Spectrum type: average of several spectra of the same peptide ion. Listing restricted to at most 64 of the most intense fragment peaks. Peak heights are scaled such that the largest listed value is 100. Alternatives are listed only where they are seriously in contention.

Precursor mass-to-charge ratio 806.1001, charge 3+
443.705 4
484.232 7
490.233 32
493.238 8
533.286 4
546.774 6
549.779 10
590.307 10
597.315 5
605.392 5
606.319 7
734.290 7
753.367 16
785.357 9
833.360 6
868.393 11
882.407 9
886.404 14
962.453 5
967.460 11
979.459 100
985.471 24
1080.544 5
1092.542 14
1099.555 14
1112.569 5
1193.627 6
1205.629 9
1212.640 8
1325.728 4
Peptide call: LIPVSLSEGDTVLLPEYGGTEVK 90%
Formula: C109H178N24O37; Calculated mass: 2415.2785 Da; Explained intensity: 58%; Order not fixed by the main ion series: L1-T11, G19-K23
Annotated peaks:
m/z 490.233: y9 2+
m/z 533.286: y5
m/z 546.774: y10 2+
m/z 590.307: y6
m/z 605.392: b6-H2O
m/z 753.367: y7
m/z 882.407: y8
m/z 979.459: y9
m/z 1092.542: y10
m/z 1112.569: b11
m/z 1193.627: b12-H2O
m/z 1205.629: y11

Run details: Organism of origin: Zea mays. Fragmentation was done with CID.